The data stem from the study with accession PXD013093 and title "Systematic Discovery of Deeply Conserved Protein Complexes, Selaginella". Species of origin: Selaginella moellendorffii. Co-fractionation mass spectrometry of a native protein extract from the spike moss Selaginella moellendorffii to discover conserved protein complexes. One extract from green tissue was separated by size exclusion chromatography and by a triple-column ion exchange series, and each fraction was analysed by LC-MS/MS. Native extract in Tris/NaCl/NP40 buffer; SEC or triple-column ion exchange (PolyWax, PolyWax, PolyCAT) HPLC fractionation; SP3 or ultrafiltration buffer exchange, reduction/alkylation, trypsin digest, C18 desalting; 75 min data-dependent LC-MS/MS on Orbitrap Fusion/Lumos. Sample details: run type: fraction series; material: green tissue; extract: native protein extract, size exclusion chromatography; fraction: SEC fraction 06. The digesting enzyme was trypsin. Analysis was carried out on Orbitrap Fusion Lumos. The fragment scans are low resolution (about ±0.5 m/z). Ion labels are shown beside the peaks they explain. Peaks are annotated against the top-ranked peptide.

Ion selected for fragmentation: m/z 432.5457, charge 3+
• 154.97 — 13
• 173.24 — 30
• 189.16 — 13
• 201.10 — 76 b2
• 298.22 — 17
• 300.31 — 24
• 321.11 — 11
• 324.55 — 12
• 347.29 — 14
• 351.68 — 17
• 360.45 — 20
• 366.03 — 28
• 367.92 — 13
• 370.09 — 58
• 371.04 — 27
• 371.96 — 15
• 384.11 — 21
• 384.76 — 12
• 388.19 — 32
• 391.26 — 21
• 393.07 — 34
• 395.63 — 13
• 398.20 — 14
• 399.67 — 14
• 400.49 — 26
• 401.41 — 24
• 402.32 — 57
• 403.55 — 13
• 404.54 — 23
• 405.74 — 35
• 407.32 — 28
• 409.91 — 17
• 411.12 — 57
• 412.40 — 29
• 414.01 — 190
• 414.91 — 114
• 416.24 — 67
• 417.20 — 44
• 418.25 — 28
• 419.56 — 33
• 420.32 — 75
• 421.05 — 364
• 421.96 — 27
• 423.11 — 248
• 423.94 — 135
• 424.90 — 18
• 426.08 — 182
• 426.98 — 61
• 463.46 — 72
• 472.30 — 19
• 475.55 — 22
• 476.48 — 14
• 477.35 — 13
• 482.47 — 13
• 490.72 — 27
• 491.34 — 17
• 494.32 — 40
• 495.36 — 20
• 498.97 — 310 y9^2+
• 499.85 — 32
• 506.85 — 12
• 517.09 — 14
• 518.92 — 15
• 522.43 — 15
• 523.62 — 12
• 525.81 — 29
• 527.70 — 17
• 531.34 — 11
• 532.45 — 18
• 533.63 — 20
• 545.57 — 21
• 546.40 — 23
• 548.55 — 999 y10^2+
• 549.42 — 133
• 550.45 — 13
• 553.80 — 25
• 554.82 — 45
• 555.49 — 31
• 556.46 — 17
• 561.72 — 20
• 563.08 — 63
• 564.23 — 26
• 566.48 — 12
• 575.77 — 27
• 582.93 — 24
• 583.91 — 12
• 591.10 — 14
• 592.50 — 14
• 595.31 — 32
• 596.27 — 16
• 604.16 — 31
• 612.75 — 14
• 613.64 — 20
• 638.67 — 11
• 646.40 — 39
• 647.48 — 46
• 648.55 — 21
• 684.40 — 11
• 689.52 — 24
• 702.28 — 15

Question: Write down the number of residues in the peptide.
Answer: It contains 12 residues.

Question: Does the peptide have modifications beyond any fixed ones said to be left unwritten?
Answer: Nope.

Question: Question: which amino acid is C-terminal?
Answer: Arginine, R.

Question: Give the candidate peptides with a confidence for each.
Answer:
1. AEVAADTDYGKR (secure, 98%)